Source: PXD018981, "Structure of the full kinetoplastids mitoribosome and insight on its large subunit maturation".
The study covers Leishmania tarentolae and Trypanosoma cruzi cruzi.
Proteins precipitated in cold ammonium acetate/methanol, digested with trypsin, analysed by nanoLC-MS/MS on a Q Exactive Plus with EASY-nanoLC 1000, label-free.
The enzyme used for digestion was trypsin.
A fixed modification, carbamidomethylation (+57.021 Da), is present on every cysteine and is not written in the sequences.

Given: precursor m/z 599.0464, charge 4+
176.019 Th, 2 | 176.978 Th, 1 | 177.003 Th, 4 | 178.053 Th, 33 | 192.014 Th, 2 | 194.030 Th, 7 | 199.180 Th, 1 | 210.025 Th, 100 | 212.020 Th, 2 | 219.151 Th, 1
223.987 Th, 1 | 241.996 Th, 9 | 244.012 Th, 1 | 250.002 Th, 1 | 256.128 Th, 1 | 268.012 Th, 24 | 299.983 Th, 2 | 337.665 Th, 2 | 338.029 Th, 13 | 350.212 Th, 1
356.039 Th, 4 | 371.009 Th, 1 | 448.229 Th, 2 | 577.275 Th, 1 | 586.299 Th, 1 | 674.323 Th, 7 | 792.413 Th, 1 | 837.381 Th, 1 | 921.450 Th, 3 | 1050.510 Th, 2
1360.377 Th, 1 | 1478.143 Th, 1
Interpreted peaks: 448.23 is y3, 577.28 is y4, 674.32 is y5, 337.67 is y5++, 837.38 is y6, 256.13 is b3
Rank 1: GPTVVTPLHHTNSSQYPESWR (prob. 0.90)
Mods: none | Molecular formula: C106H157N31O33 | Calculated mass: 2392.1560 Da | Precursor mass error: +0.2 ppm | Intensity explained: 6% | Bonds covered: 5 of 20 | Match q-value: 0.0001 | Stretches of unproven order: G1-T3, V4-Q15, S19-R21